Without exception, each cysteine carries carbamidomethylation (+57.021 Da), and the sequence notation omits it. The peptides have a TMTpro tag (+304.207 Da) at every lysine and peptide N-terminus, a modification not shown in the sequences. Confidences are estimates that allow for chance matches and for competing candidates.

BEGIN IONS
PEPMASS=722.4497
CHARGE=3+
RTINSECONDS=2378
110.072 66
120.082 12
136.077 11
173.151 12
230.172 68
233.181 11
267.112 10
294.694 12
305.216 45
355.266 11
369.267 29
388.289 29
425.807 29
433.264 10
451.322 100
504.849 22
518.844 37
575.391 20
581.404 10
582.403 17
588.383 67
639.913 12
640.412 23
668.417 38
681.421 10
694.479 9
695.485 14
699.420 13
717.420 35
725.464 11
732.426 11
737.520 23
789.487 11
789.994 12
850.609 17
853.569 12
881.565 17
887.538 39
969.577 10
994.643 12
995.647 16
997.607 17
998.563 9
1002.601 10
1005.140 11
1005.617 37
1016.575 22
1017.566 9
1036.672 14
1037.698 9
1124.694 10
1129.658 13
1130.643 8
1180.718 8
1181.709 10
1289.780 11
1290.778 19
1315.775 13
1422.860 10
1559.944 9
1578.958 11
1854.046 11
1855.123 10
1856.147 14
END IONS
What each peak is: 451.322 (y1 +K); 588.383 (y2 +H); 294.694 (y2++); 717.420 (y3 +E); 887.538 (y5 +GI); 1016.575 (y6 +E); 1129.658 (y7 +I); 737.520 (b1 +K); 369.267 (b1++); 850.609 (b2 +L); 425.807 (b2++); 1036.672 (b3 +W); 518.844 (b3++); 575.391 (b4++ +I); 639.913 (b5++ +E); 668.417 (b6++ +G); 789.487 (b8++ +IE); 699.420 (y3-H2O); 998.563 (y6-H2O); 1559.944 (b8-H2O); 267.112 (internal EH); 110.072 (Imm-H); 305.216 (tag ion); 789.994 (b8++ iso1)
Hits:
* KLWIEGIEHK: 99%
Elemental formula: C83[13C]21H168N18[15N]6O24; Monoisotopic mass: 2164.3190 Da; Precursor mass error: +3.8 ppm; Source protein: Exocyst complex component 4 (Exoc4, O35382); Location: 113-122; Species: Mus musculus; Measured neutral mass: 2164.327 Da; Residues the ladder does not order: none

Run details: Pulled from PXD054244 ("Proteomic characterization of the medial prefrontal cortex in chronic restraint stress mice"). Organism(s): Mus musculus. Sample details: material: medial prefrontal cortex. Protease used: trypsin. Measured on Orbitrap Fusion Lumos.